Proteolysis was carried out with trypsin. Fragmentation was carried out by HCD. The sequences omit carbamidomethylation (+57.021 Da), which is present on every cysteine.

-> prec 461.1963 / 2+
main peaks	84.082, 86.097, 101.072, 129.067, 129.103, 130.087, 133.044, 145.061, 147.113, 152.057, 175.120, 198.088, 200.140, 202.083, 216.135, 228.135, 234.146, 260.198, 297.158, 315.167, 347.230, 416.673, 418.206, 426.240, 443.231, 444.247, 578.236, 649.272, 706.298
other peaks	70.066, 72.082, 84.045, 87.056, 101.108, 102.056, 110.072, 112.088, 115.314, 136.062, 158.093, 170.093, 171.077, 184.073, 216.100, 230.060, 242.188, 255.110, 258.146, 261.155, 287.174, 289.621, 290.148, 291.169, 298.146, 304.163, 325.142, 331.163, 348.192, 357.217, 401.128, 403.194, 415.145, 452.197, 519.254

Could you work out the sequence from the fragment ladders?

Converting the precursor at m/z 461.1963 (2+) to neutral mass gives 920.378 Da.

Here is the y series, read from the C-terminus and starting from water plus a proton (19.018):
y1 175.120: +156.102 = R
y2 290.148: +115.028 = D
y3 418.206: +128.058 = Q
y4 578.236: +160.030 = C(+57.02)
y5 649.272: +71.036 = A
y6 706.298: +57.026 = G
Interval from the last y ion to the full peptide (MH+): 215.09 = a gap that fits N + T, or Q + S (order open)

We read the b series from the N-terminus, starting from a proton (1.007):
b ion 129.067: +128.060 = a gap that fits Q, or A + G (order open)
b ion 216.100: +87.033 = S

Reading, N- to C-terminus: [gap 128.060]SGACQDR (unresolved stretches are given as masses).

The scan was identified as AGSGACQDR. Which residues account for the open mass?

AG weighs 128.059, for the gap of 128.060.
Peptide mass: 920.377 Da (calculated).

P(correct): 0.99
Marked peaks: 578.236 y4 | 175.120 y1 | 133.044 C(cam) immonium | 129.067 b2 | 706.298 y6 | 649.272 y5 | 101.072 a2 | 416.673 y8-H2O++ | 198.088 b3-H2O | 418.206 y3 | 289.621 y4++ | 216.100 b3 | 255.110 b4-H2O | 452.197 prec-H2O++ | 325.142 y5++ | 290.148 y2 | 112.088 R-NH3 immonium | 84.045 Q-NH3 immonium | 158.093 y1-NH3